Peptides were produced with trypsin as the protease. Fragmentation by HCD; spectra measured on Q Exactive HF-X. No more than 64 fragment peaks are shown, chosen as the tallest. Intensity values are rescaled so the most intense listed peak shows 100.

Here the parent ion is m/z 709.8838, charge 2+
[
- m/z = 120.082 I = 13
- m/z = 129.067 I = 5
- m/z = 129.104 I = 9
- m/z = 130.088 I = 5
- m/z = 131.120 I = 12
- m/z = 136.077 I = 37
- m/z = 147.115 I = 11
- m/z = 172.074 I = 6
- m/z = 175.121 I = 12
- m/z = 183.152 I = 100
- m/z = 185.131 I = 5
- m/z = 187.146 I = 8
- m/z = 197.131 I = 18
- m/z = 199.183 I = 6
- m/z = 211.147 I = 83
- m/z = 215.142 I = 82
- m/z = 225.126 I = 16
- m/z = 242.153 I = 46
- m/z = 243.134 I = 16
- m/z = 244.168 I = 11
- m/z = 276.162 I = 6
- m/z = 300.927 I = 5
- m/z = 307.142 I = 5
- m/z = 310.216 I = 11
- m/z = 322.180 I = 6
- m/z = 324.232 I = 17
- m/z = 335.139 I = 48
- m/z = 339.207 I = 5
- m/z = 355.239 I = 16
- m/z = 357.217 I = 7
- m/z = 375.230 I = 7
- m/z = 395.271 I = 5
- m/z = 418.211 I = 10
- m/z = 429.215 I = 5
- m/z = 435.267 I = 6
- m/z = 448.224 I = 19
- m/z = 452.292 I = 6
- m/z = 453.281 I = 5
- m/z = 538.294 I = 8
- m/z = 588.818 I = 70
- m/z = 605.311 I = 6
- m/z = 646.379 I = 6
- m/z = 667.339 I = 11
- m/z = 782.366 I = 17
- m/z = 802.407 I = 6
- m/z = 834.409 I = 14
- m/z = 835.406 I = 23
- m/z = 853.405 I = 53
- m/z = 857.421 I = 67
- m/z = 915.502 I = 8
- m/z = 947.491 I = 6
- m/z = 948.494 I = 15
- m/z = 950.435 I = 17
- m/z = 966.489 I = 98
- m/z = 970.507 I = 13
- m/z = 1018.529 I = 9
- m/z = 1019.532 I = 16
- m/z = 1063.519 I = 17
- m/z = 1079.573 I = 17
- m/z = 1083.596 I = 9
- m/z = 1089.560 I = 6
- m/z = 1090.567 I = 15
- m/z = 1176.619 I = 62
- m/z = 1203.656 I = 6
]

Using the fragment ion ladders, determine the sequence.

Converting the precursor at m/z 709.8838 (2+) to neutral mass gives 1417.753 Da.

Starting from water plus a proton (19.018), the y series reads from the C-terminus:
y1 147.115: +128.097 = K
y2 276.162: +129.047 = E
y3 375.230: +99.068 = V
y4 538.294: +163.064 = Y
y5 667.339: +129.045 = E
y6 782.366: +115.027 = D
y7 853.405: +71.039 = A
y8 966.489: +113.084 = L/I
y9 1079.573: +113.084 = L/I
y10 1176.619: +97.046 = P
From the final y ion to the full peptide (MH+): 242.14 = possibly E + L/I, or K + N (order not shown)

b ladder, starting at 1.007 for a proton, read from the N-terminus:
b2 243.134: +242.127 = possibly E + L/I, or K + N (order not shown)
b4 453.281: +210.147 = possibly L/I + P (order not shown)

These singly charged ions give only part of the sequence: [242.127]PLLADEYVEK. L = Leu or Ile.

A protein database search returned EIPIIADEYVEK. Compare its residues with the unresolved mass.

- EI: calculated 242.127, observed 242.127
Whole peptide: calculated 1417.734 Da, measured 1417.753.

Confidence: 99%
Annotated peaks:
183.152,IP-28 internal
966.489,y8
211.147,IP internal
215.142,a2
588.818,y10(2+)
1176.619,y10
853.405,y7
136.077,imm(Y)
1079.573,y9
782.366,y6
324.232,IPI internal
225.126,b2-18
243.134,b2
667.339,y5
147.115,y1
129.104,y1-18
538.294,y4
375.230,y3
357.217,y3-18
322.180,b3-18
435.267,b4-18
276.162,y2
453.281,b4
130.088,y1-17
395.271,PIIA internal
185.131,IA internal
Apparently also in the isolation window: NGYIIPGLGDAGDR (2+), giving b2 172.074, y1 175.121, b3 335.139, y4 418.211, b4 448.224, y9 857.421, y10 970.507, y11 1083.596